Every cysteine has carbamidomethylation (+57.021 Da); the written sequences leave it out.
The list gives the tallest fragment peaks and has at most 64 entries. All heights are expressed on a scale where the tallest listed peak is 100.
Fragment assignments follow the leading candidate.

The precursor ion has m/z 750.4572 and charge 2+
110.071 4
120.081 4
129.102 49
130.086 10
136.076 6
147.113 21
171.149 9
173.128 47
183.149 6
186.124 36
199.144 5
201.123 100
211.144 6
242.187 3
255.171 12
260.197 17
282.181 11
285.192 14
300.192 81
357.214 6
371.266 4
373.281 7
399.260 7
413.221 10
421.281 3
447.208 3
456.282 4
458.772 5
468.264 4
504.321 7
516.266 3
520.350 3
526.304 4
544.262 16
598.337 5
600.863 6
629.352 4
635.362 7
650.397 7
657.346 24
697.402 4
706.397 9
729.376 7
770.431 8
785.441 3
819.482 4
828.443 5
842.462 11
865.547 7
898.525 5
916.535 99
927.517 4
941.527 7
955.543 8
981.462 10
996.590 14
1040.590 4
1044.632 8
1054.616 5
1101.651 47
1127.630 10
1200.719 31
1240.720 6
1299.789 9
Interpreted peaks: y1-H2O at 129.102; y1-NH3 at 130.086; y1 at 147.113; int VV-CO at 171.149; a2 at 173.128; int PL-CO at 183.149; int GK at 186.124; int VV at 199.144; b2 at 201.123; int PL at 211.144; y2-H2O at 242.187; y2 at 260.197; b3-H2O at 282.181; int VGK at 285.192; b3 at 300.192; a4 at 371.266; y3 at 373.281; b4 at 399.260; int PLAM at 413.221; int LAMM at 447.208; b5 at 456.282; y8^2 at 458.772; y4 at 504.321; int PLAMM at 544.262; y11^2 at 600.863; y5 at 635.362; y12^2 at 650.397; int PLAMML at 657.346; y6 at 706.397; y7 at 819.482; b9 at 865.547; y8 at 916.535; b10 at 996.590; y9 at 1044.632; y10 at 1101.651; b11 at 1127.630; y11 at 1200.719; b12 at 1240.720; y12 at 1299.789
Candidate peptides:
#1 SLVVGKPLAMMLLK	0.99
Mods: none | Chemical formula: C69H126N16O16S2 | Calculated mass: 1498.8979 Da | Error: +1.3 ppm | Intensity explained: 85% | Source protein: Bifunctional protein FolD (folD, A0A857DF67) | Residues: 167-180 | Measured neutral mass: 1498.900 Da

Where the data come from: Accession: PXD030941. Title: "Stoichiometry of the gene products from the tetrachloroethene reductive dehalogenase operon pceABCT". The sample derives from Dehalobacter restrictus. The protein sample was treated with trypsin for digestion. The fragmentation method was HCD, and the measurements were made on Orbitrap Exploris 480.